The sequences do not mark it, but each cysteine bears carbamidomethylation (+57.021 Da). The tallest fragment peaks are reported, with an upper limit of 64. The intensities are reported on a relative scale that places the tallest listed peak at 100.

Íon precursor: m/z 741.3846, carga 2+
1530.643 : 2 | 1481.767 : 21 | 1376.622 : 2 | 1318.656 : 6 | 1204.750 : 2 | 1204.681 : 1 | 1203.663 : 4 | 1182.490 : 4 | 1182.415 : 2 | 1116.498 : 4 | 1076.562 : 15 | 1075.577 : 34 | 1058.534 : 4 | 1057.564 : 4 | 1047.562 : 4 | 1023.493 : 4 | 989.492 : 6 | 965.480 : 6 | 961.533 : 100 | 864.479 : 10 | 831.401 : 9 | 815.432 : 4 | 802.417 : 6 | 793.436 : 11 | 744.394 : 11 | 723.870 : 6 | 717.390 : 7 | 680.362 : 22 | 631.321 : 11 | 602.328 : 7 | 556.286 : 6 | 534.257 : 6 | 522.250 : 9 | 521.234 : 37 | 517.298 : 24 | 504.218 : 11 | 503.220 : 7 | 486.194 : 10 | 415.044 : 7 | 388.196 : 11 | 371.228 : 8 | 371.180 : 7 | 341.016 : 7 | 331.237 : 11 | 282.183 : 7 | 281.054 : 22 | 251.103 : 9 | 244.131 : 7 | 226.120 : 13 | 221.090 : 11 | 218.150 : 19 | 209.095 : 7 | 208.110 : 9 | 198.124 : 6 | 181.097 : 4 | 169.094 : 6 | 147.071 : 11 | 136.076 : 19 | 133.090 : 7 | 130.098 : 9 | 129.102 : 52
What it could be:
#1 YDKNPALYGELAK 0.99
Modifications: none | Matched intensity: 62% | Backbone bonds with an ion: 9 of 12 | Protein: Carbonic anhydrase (LOC101498889, A0A3Q7K750) | Residues: 141-153 | Taxon: Cicer arietinum | Precursor neutral mass: 1480.755 Da | Order taken from the database: Y1-D2, G9-E10, A12-K13
Peak annotations:
218.150	y2
331.237	y3
517.298	y5
680.362	y6
793.436	y7
864.479	y8
961.533	y9
1075.577	y10
1203.663	y11
521.234	b4
802.417	b7
965.480	b8
129.102	y1-18
1057.564	y10-18
1058.534	y10-17
503.220	b4-18
504.218	b4-17
1318.656	b12-17
251.103	a2
1481.767	prec
221.090	internal YG
244.131	internal DK
282.183	internal PAL
136.076	imm. Y

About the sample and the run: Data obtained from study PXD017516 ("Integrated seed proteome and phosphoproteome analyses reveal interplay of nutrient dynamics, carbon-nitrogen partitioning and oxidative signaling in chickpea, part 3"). The sample was obtained from Cicer arietinum. Protease used: trypsin. Spectrometer: TripleTOF 6600.